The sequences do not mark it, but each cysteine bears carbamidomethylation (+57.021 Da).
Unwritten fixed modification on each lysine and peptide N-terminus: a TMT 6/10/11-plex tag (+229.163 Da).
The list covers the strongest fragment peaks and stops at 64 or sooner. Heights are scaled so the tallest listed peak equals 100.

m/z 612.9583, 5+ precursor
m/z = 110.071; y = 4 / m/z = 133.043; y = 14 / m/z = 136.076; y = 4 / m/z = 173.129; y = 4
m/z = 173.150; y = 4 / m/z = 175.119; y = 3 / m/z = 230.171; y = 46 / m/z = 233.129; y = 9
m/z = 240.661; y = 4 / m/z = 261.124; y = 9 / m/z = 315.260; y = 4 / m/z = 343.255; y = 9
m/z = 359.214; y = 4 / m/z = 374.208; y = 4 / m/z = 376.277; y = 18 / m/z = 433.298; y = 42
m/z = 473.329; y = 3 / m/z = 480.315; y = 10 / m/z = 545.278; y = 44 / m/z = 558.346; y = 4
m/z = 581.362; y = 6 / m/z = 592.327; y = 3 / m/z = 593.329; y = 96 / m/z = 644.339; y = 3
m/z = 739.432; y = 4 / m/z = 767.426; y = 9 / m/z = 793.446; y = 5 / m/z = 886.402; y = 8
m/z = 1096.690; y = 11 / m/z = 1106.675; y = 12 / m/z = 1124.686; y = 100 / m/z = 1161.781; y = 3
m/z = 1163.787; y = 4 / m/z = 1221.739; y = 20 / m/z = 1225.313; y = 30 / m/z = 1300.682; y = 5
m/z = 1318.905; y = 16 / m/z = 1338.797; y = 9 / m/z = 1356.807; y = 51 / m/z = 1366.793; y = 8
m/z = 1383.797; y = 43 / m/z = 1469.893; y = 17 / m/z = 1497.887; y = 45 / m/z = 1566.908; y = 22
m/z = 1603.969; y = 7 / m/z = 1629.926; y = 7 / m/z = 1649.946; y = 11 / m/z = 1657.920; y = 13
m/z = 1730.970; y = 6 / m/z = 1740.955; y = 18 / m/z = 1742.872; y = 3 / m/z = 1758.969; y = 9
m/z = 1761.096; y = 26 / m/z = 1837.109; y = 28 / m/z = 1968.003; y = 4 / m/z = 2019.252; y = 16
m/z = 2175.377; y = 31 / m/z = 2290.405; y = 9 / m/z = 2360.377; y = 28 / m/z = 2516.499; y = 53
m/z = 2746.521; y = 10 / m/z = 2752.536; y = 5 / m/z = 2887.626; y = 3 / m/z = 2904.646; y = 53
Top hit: EADPEDGKPVMDKVKEK (0.90)
Cleavages seen: 7 of 16; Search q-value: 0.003; Measured neutral mass: 3059.755 Da; Residues the ladder does not order: A2-D3, P4-E5, G7-K8, P9-D12, K13-E16
Peaks accounted for: 230.17 tag ion | 359.21 b1 | 376.28 y1 | 545.28 b3 | 886.40 b6 | 1300.68 b8 | 1318.91 y5 | 1742.87 b12 | 1761.10 y9 | 2175.38 y11 | 2290.41 y12 | 2516.50 y14

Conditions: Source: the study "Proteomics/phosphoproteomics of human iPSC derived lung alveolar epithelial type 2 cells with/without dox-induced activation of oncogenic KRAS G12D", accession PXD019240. Material from Homo sapiens was analysed. For digestion, trypsin was used. The instrument was Q Exactive HF-X. These are deconvoluted peaks, so an ion of higher charge, the precursor included, can appear at its 1+ m/z.